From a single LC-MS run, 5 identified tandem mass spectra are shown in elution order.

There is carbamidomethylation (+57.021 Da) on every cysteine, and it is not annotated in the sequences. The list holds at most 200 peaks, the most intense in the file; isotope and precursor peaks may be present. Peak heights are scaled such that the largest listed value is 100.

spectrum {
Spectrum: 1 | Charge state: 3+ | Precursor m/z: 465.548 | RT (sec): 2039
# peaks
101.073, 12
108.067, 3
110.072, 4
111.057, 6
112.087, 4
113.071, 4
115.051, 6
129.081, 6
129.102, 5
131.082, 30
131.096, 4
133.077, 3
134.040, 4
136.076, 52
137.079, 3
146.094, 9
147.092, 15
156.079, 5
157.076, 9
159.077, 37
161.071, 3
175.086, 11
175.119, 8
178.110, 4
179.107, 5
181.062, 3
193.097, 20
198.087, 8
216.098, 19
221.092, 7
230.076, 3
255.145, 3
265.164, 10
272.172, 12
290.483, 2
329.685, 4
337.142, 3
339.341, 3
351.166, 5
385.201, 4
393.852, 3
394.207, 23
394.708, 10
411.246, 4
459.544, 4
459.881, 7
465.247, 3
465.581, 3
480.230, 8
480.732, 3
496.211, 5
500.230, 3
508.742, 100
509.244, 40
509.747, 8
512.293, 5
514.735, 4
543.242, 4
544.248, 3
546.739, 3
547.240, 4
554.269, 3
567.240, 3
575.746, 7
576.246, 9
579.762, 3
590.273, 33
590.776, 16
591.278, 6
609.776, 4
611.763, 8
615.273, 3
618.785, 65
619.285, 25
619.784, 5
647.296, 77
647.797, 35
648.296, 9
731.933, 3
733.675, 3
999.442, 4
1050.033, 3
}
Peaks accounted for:
175.12,y1 +R
272.17,y2 +P
265.16,y4++ +TR
329.69,y5++ +E
394.21,y6++ +E
480.23,y8++ +GD
508.74,y9++ +G
590.27,y10++ +Y
393.85,y10+++
618.79,y11++ +G
647.30,y12++ +G
159.08,b2 +TG
216.10,b3 +G
255.15,y2-NH3
411.25,y3-NH3
512.29,y4-NH3
385.20,y6-H2O++
999.44,y9-NH3
500.23,y9-NH3++
609.78,y11-H2O++
198.09,b3-H2O
131.08,a2
459.54,parent-H2O+++
115.05,internal GG
193.10,internal GY-CO
221.09,internal GY
230.08,internal GGD
112.09,imm R-NH3
136.08,imm Y
137.08,imm Y 13C
394.71,y6++ 13C
459.88,parent-H2O+++ 13C
480.73,y8++ 13C
509.24,y9++ 13C
509.75,y9++ 13C2
590.78,y10++ 13C
591.28,y10++ 13C2
619.29,y11++ 13C
619.78,y11++ 13C2
647.80,y12++ 13C
648.30,y12++ 13C2
Candidate peptides:
* TGGYGGDEETRPR	very high, 99%
From protein: Uncharacterized protein (LOC112283797, A0A2K1KE26)

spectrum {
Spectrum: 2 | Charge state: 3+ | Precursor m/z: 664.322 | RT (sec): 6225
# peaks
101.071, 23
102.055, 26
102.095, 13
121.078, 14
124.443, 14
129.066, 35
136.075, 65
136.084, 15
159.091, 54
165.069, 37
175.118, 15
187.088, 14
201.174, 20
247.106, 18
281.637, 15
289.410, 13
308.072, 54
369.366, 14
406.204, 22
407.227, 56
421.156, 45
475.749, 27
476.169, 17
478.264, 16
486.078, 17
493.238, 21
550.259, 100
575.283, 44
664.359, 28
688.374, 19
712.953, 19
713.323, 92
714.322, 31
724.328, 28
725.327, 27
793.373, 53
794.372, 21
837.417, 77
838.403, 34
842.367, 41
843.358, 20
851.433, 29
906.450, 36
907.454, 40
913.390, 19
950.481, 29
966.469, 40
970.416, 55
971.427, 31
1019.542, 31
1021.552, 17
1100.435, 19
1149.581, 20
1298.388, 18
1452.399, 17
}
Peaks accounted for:
175.12,y1 +R
406.20,y4 +GSS
493.24,y5 +S
550.26,y6 +G
713.32,y7 +Y
842.37,y8 +E
913.39,y9 +A
970.42,y10 +G
724.33,b7
837.42,b8 +I
950.48,b9 +L
475.75,b9++
1149.58,b12 +AGA
793.37,b16++
101.07,internal AG-CO
129.07,internal AG
102.06,imm E
136.08,imm Y
714.32,y7 13C
725.33,b7 13C
971.43,y10 13C
Candidate peptides:
* AEGHDTIILAGAEYGSGSSR	very high, 99%
From protein: Aconitate hydratase (LOC112286643, A0A7I4ESE1)

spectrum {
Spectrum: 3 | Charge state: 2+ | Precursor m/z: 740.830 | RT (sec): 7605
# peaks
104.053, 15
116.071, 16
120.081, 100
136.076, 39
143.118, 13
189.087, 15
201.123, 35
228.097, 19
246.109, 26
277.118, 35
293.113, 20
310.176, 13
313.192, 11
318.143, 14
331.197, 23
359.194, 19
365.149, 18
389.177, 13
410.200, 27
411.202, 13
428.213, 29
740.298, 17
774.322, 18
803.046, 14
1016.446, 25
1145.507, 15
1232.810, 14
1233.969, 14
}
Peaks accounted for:
310.18,y2 +YK
774.32,y6
1016.45,y8 +LE
1145.51,y9 +E
189.09,b2 +ST
318.14,b3-H2O
120.08,imm F
136.08,imm Y
Candidate peptides:
* STFELEYGDEYK	high, 90%
From protein: monogalactosyldiacylglycerol synthase (LOC112295608, A9RX21)

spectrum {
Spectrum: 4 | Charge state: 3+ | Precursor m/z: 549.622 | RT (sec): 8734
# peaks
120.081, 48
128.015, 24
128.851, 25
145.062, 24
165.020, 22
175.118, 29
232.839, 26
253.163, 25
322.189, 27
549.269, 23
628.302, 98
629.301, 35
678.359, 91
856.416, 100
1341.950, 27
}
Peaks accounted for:
175.12,y1 +R
322.19,y2 +F
678.36,y5 +NEL
628.30,b5
856.42,b7 +LD
253.16,b2-NH3
120.08,imm F
629.30,b5 13C
Candidate peptides:
* LRENDLDINELFR	high, 90%
From protein: MPN domain-containing protein (LOC112293506, A9TB60)

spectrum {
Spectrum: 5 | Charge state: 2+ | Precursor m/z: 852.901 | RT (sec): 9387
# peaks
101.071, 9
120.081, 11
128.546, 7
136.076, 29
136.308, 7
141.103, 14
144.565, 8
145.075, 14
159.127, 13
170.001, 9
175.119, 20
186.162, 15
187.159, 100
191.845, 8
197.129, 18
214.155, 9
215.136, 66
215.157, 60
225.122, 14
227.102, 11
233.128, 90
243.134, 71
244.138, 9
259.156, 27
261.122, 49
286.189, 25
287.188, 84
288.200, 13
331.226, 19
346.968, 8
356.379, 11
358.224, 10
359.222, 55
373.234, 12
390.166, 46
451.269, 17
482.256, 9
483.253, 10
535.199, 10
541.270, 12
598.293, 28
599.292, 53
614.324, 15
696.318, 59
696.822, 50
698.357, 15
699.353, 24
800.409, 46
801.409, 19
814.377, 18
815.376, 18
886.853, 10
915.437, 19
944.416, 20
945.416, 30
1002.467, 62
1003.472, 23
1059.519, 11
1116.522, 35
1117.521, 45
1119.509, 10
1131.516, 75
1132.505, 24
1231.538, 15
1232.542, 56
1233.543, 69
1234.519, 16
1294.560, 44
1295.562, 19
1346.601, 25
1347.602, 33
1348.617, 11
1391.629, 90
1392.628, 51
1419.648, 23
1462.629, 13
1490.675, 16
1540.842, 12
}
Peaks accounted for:
175.12,y1 +R
288.20,y2 +I
451.27,y3 +Y
614.32,y4 +Y
800.41,y5 +W
915.44,y6 +D
1002.47,y7 +S
1131.52,y8 +E
1391.63,y10 +PY
696.32,y10++
243.13,b2 +EL
225.12,b2-H2O
390.17,internal PYE
136.08,imm Y
244.14,b2 13C
696.82,y10++ 13C
801.41,y5 13C
1003.47,y7 13C
1392.63,y10 13C
Candidate peptides:
* ELAPYESDWYYIR	very high, 99%
From protein: 40S ribosomal protein S19 (LOC112288469, A9RQ90)

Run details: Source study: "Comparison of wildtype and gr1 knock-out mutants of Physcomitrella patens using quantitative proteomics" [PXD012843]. Taxon: Physcomitrium patens. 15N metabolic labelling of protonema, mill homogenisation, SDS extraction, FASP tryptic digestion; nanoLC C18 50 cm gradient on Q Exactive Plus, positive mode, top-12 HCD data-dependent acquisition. Conditions of this sample: material: protonema; treatment: high light; time: 1 h; mixed genotypes: wild type background (plastid roGFP2 sensor line) and gr1 knockout. Peptides were generated by digestion with trypsin. Tandem mass spectra were obtained by HCD.